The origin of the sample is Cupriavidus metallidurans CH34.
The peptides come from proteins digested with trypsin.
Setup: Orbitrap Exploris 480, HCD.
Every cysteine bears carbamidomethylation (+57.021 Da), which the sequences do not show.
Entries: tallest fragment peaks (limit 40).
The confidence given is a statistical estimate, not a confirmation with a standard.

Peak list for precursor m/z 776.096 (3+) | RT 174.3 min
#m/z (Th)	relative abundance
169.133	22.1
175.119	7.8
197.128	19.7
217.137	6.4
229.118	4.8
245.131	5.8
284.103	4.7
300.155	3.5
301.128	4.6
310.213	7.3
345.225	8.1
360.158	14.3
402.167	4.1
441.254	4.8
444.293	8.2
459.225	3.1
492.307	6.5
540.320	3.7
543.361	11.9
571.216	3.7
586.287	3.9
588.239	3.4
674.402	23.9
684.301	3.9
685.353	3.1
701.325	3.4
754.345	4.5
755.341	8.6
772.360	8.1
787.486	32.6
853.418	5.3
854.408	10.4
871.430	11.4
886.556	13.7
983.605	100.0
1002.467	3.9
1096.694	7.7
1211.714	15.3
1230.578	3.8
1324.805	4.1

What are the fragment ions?
169.13 int PV-CO
175.12 y1
197.13 int PV
217.14 int ML-CO
229.12 int DL
245.13 int ML
284.10 b2-NH3
300.16 int ADL
301.13 b2
310.21 int LPV
345.23 y3
360.16 int MLD
441.25 int PVIM
444.29 y4
459.23 int VMLD
492.31 y9²⁺
540.32 int PVIMV
543.36 y5
571.22 b5-NH3
588.24 b5
674.40 y6
684.30 b6-NH3
701.33 b6
754.35 b7-H2O
755.34 b7-NH3
772.36 b7
787.49 y7
853.42 b8-H2O
854.41 b8-NH3
871.43 b8
886.56 y8
983.61 y9
1002.47 b9
1096.69 y10
1211.71 y11
1230.58 b11
1324.81 y12

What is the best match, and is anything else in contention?
WNTADLAVMLDLPVIMVVGIR
Conf.: firm

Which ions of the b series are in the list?
b2, b5, b6, b7, b8, b9 and b11.

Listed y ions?
y1, y3, y4, y5, y6, y7, y8, y9, y10, y11 and y12.

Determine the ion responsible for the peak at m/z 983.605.
m/z 983.605 is identified as y9, representing the last 9 residues (PVIMVVGIR), charge 1+.

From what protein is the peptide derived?
ATP-dependent dethiobiotin synthetase BioD (bioD, Q1LS74), residues 140 to 160.